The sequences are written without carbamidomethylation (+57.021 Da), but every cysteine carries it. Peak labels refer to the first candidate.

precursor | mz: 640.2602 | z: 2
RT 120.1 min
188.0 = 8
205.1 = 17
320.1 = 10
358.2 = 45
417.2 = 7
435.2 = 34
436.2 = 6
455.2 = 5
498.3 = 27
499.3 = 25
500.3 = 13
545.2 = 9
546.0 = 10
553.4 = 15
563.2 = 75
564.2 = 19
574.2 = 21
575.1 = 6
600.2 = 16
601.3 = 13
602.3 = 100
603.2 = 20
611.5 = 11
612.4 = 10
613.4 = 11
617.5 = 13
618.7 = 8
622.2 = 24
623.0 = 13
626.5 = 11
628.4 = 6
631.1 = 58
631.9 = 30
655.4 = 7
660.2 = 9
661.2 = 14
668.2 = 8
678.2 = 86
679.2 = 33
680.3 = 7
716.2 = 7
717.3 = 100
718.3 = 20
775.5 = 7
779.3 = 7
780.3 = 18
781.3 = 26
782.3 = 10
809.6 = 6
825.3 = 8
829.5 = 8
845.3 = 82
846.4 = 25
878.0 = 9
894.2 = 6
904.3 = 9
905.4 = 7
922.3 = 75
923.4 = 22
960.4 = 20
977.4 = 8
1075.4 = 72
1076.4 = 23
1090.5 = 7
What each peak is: y1 +W at 205.1; y2 +D at 320.1; y3 +D at 435.2; y4 +Q at 563.2; y5 +D at 678.2; y6 +F at 825.3; y7 +P at 922.3; b3 +IED at 358.2; b4 +P at 455.2; b5 +F at 602.3; b6 +D at 717.3; b7 +Q at 845.3; b8 +D at 960.4; b9 +D at 1075.4; y1-NH3 at 188.0; y3-H2O at 417.2; y4-H2O at 545.2; y5-H2O at 660.2; y5-NH3 at 661.2; p-H2O^2+ at 631.1; y3 isotope at 436.2; y4 isotope at 564.2; b5 isotope at 603.2; y5 isotope at 679.2; b6 isotope at 718.3; b7 isotope at 846.4; y7 isotope at 923.4; b9 isotope at 1076.4
Best match: IEDPFDQDDW (firm)
Chemical formula: C57H74N12O22
Calculated monoisotopic mass: 1278.5041 Da
Precursor error: +1.4 ppm
Backbone bonds with an ion: 7 of 9
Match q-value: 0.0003
Termini: one end was not made by the enzyme
Order not fixed by the main ion series: I1-D3

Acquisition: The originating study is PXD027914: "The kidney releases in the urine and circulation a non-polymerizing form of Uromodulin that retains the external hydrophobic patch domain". The sample comes from Homo sapiens. The sample: method: Orbitrap Fusion Lumos, chymotrypsin digest, CID. The protease here was chymotrypsin. MS2 fragmentation method: CID. Fragment tolerance: 0.5 m/z.